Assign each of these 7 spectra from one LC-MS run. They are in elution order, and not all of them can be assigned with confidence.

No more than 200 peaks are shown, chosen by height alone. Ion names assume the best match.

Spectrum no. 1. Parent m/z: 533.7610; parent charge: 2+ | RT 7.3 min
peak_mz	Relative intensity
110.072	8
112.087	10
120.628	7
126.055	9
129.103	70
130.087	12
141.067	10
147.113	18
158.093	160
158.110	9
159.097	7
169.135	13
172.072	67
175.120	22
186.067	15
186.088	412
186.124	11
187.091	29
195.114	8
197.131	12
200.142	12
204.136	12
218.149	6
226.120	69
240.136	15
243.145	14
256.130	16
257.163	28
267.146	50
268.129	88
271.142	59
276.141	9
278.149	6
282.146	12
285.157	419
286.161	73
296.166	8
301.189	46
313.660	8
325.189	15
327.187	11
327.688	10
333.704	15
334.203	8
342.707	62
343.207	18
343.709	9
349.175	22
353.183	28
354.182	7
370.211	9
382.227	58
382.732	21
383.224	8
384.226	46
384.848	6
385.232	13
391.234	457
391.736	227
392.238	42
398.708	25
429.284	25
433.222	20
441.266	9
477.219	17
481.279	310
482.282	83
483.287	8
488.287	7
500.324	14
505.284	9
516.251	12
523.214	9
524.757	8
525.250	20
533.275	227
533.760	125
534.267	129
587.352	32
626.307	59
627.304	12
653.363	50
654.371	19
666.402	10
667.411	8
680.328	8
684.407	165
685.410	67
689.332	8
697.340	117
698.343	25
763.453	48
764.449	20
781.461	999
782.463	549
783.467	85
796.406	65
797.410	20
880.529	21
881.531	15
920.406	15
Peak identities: no assignments
Call: unassigned
Several fragments fit a peptide of similar m/z: NAVPPSAKPGK, 2+, precursor 533.31. Ions: y1 147.11, b2 186.09, y2 204.14, b3 285.16, y3 301.19, y4 429.28, y6 587.35, y7 684.41, y8 781.46, y9 880.53

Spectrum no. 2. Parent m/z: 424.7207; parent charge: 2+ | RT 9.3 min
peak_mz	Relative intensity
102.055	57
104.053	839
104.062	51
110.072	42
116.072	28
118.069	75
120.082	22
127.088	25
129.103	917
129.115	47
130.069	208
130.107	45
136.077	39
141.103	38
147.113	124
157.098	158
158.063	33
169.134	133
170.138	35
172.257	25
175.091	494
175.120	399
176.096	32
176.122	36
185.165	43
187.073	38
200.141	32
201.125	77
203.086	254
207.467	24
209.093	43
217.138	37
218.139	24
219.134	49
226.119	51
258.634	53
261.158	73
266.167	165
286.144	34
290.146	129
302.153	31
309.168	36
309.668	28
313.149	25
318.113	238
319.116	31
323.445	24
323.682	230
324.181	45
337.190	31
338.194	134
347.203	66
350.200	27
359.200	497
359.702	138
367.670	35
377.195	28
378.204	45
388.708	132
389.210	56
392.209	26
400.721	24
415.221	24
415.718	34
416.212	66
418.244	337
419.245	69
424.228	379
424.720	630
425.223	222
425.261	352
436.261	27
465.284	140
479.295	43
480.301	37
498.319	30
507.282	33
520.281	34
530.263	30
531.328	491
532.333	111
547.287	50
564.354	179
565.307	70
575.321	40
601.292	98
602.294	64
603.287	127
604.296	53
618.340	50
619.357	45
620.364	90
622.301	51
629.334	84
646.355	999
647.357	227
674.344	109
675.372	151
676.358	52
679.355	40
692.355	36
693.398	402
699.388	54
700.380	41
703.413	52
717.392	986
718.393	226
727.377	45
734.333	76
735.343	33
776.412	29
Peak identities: {"104.05": "immonium M", "129.12": "immonium R", "175.09": "a2", "175.12": "y1", "176.10": "a2 isotope", "176.12": "y1 isotope", "187.07": "internal-AD", "203.09": "b2", "266.17": "y4^2+", "290.15": "y2", "318.11": "b3", "319.12": "b3 isotope", "323.68": "y5^2+", "324.18": "y5^2+ isotope", "359.20": "y6^2+", "359.70": "y6^2+ isotope", "415.72": "parent-H2O^2+", "416.21": "parent-NH3^2+", "418.24": "y3", "419.25": "y3 isotope", "424.72": "parent^2+", "425.22": "parent^2+ isotope", "531.33": "y4", "532.33": "y4 isotope", "629.33": "y5-NH3", "646.36": "y5", "647.36": "y5 isotope", "699.39": "y6-H2O", "717.39": "y6", "718.39": "y6 isotope"}
Call: MADLKDR, high
Calculated monoisotopic mass: 847.4222 Da; Matched intensity: 56%; Bond coverage: 6 of 6

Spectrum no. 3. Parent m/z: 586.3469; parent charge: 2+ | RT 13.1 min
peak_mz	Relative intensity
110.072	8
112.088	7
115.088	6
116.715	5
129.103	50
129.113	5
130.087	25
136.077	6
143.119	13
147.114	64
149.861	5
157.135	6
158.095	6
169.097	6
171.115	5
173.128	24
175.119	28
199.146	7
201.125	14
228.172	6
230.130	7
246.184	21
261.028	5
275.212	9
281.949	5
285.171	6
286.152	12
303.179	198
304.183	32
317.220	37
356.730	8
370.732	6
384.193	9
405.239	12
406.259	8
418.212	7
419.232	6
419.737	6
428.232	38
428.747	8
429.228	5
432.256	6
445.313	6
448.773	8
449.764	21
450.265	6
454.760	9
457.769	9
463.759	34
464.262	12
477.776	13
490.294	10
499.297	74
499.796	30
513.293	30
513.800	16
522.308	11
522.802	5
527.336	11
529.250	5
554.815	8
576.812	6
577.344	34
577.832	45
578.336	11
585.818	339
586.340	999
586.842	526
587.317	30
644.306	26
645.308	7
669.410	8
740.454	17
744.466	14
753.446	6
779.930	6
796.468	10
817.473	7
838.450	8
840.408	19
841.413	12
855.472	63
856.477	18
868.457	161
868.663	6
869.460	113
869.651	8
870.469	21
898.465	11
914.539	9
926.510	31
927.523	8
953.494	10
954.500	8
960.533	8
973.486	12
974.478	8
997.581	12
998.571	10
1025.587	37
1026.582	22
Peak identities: {"112.09": "immonium R-NH3", "129.10": "y1-H2O", "129.11": "immonium R", "130.09": "y1-NH3", "147.11": "y1", "173.13": "a2", "201.13": "b2", "228.17": "y2-H2O", "246.18": "y2", "317.22": "y3", "419.23": "b8-H2O^2+", "419.74": "b8-H2O^2+ isotope", "463.76": "b9^2+", "464.26": "b9^2+ isotope", "477.78": "y9-NH3^2+", "513.29": "b10^2+", "577.34": "parent-H2O^2+", "577.83": "parent-NH3^2+", "578.34": "parent-NH3^2+ isotope", "838.45": "b8-NH3", "855.47": "b8", "856.48": "b8 isotope", "926.51": "b9", "997.58": "a10", "1025.59": "b10", "1026.58": "b10 isotope"}
Call: ISLRVNDGAVK, very low; alternatively ISLRVNGDAVK, very low

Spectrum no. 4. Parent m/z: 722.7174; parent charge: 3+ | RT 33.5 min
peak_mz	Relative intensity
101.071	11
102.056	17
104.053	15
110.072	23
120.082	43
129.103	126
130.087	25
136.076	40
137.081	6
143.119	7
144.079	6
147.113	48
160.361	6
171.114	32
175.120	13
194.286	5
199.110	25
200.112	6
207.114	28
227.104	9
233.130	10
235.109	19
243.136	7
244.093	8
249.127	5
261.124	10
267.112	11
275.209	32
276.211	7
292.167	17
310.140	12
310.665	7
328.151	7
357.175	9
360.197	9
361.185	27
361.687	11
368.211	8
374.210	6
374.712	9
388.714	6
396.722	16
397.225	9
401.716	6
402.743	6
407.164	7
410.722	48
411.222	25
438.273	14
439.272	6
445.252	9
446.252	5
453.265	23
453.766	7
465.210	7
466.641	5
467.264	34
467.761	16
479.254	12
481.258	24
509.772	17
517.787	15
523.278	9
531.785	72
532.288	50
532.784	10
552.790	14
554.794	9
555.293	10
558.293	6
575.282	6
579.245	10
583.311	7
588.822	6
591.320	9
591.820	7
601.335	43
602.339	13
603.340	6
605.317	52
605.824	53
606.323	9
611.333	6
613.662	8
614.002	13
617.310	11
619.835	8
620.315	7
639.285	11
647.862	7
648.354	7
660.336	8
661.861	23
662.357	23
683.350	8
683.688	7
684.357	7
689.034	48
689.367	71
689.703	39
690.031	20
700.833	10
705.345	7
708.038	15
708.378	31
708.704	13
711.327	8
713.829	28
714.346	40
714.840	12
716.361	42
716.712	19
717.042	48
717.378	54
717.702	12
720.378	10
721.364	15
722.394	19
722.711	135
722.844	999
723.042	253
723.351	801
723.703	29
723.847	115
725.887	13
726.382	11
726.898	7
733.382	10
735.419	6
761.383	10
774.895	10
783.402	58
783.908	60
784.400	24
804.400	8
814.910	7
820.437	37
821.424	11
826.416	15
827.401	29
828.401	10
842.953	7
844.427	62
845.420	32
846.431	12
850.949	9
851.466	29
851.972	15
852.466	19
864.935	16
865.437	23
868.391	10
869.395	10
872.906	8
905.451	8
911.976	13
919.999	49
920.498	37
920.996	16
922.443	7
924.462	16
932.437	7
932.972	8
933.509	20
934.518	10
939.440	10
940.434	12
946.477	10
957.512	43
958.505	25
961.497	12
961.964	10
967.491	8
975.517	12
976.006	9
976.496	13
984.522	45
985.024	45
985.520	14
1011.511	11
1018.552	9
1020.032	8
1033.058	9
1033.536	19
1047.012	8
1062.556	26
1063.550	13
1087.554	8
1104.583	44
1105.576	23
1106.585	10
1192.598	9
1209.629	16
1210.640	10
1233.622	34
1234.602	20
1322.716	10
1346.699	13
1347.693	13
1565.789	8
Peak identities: no assignments
Call: not identified

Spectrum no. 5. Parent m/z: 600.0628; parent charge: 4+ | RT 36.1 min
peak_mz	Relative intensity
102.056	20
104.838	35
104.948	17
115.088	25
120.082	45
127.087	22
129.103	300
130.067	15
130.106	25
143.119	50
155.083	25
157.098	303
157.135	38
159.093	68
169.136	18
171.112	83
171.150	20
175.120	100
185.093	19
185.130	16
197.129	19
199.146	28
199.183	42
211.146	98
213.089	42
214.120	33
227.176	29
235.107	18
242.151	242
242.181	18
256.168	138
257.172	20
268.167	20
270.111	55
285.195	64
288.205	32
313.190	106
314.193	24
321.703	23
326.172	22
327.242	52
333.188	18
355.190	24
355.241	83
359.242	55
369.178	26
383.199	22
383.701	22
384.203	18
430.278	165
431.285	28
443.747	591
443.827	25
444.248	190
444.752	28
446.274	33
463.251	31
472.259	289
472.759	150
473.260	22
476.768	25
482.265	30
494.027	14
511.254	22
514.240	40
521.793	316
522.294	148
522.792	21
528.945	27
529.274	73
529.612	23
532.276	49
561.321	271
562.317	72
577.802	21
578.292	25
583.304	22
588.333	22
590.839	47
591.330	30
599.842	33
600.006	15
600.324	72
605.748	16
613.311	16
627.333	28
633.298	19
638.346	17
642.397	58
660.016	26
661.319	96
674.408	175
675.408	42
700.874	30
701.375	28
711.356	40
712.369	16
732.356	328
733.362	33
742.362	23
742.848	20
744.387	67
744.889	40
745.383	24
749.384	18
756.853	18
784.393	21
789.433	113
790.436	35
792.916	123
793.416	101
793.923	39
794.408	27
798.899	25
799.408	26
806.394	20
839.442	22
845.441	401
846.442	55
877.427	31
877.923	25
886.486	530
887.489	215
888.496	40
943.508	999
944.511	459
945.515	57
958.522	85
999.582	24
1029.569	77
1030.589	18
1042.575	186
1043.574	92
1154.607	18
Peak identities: no assignments
Call: no confident match
Several fragments fit a peptide of similar m/z: GVVGPDLMAALR, 2+, precursor 599.84. Ions: b2 157.10, y1 175.12, b3 256.17, y2 288.21, y3 359.24, y4 430.28, y5 561.32, y7 789.43, y8 886.49, y9 943.51, y10 1042.58

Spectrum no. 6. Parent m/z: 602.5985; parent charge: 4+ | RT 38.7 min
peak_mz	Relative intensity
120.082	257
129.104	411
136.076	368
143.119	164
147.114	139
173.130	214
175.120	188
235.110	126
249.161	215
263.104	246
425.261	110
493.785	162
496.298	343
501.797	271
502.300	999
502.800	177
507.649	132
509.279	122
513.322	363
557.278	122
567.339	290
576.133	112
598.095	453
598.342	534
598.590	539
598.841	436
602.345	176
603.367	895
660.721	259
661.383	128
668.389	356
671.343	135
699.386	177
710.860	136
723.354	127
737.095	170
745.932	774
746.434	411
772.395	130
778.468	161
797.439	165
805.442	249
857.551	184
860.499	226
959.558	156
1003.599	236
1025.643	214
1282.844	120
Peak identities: {"120.08": "immonium F", "175.12": "y1", "235.11": "internal-DF-CO", "263.10": "internal-DF", "425.26": "y3", "496.30": "y4", "557.28": "b5-H2O", "567.34": "y5", "598.10": "parent-H2O^4+", "598.34": "parent-NH3^4+", "598.59": "parent-NH3^4+ isotope", "598.84": "parent-NH3^4+ 2nd isotope", "660.72": "y17^3+", "668.39": "y6", "671.34": "b6-NH3", "745.93": "y13^2+", "746.43": "y13^2+ isotope", "772.40": "b7-NH3", "805.44": "b14-NH3^2+", "860.50": "y15^2+"}
Call: QALDFLTKPVRDELLTAALHR, high
Calculated monoisotopic mass: 2406.3383 Da; Matched intensity: 47%; Bond coverage: 8 of 20

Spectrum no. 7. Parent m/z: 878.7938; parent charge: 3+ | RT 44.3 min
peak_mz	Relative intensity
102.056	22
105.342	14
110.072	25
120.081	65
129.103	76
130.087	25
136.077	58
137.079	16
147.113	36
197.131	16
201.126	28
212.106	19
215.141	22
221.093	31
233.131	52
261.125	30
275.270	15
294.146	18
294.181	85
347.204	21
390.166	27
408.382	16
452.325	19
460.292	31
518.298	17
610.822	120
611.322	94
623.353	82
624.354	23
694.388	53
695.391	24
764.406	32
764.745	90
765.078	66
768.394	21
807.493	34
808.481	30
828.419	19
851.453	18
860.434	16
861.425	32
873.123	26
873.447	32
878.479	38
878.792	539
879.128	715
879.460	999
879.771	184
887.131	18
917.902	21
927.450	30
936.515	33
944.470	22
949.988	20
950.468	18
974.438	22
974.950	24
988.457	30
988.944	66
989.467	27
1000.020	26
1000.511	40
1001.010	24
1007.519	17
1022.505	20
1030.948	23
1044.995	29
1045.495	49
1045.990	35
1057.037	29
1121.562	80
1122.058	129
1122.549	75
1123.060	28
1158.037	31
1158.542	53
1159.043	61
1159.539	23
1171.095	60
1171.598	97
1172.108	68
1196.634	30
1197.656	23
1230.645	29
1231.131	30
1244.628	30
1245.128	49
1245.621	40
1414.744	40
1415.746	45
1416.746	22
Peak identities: {"102.06": "immonium E", "120.08": "immonium F", "129.10": "y1-H2O", "130.09": "y1-NH3", "147.11": "y1", "197.13": "y3^2+", "201.13": "a2", "294.18": "y2", "610.82": "y10^2+", "611.32": "y10^2+ isotope", "764.41": "y19^3+", "768.39": "y13^2+", "873.12": "parent-NH3^3+", "878.79": "parent^3+", "879.13": "parent^3+ isotope", "879.46": "parent^3+ 2nd isotope", "1000.02": "b17^2+", "1057.04": "b18^2+", "1121.56": "b19^2+", "1122.06": "b19^2+ isotope", "1171.10": "b20^2+", "1171.60": "b20^2+ isotope", "1172.11": "b20^2+ 2nd isotope", "1244.63": "b21^2+", "1245.13": "b21^2+ isotope", "1245.62": "b21^2+ 2nd isotope", "1414.74": "b12", "1415.75": "b12 isotope", "1416.75": "b12 2nd isotope"}
Call: VEDFRPLLESLDARDELNEVFK, high
Calculated monoisotopic mass: 2633.3337 Da; Matched intensity: 63%; Bond coverage: 8 of 21
Apparently also in the isolation window: AALDLDVYEGDRHDFEELPEPYELAYLTAR, 4+, precursor 878.43. Ions: y3 347.20, y4 460.29, y5 623.35, y8 936.52, y10 1196.63

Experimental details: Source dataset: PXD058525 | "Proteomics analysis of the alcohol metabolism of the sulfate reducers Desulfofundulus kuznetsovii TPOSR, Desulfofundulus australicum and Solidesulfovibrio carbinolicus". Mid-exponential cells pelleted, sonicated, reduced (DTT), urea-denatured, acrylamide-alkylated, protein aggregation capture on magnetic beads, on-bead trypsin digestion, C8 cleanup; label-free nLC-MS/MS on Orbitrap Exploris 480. The sample: material: cells; genotype: wild type; treatment: electron donor: methanol; dose: 20 mM; medium: sulfate basal medium with cobalt and vitamin B12; time: mid-exponential phase. Proteins were cut into peptides with trypsin. Instrument: Orbitrap Exploris 480; fragmentation: HCD.